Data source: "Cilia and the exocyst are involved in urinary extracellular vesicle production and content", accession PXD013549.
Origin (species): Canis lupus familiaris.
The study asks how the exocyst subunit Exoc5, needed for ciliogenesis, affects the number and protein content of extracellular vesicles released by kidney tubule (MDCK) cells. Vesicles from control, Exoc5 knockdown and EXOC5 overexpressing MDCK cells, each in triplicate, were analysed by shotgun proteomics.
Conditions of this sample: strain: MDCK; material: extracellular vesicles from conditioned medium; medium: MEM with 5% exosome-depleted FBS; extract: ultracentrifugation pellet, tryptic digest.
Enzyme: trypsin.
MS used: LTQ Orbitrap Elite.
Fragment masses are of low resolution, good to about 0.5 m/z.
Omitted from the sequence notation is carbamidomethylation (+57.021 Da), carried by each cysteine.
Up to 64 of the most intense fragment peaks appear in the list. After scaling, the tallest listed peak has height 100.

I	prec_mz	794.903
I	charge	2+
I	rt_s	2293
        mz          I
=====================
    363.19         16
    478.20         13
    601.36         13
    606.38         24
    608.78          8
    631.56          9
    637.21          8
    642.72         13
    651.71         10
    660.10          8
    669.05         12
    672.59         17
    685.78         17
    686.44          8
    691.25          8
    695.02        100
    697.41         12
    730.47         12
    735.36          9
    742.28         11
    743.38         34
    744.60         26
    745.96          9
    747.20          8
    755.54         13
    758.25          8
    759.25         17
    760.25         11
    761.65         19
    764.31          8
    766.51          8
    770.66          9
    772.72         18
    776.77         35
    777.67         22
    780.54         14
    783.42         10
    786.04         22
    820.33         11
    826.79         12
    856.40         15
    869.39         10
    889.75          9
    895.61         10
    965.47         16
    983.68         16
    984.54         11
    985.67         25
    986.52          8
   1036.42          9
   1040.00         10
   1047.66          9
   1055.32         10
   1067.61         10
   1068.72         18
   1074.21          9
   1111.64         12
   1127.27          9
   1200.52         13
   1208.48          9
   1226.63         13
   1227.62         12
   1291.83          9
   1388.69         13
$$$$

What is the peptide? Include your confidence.
TVSTSQELHKDTSR [99%]

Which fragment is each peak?
695.02 is y12^2+; 743.38 is y6; 606.38 is y5; 786.04 is parent-H2O^2+; 965.47 is b9-H2O; 363.19 is y3; 856.40 is y7; 478.20 is y4; 1388.69 is y12; 1226.63 is b11; 1200.52 is y10; 1111.64 is b10; 1227.62 is b11 isotope

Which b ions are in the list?
b10 and b11.

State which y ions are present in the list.
y3, y4, y5, y6, y7, y10 and y12.

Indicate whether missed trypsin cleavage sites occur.
1 in total, after K10.

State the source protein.
Folate receptor-like domain-containing protein (LOC476816, A0A8C0MV58), residues 69 to 82; it is shared, with other genes numbering 6.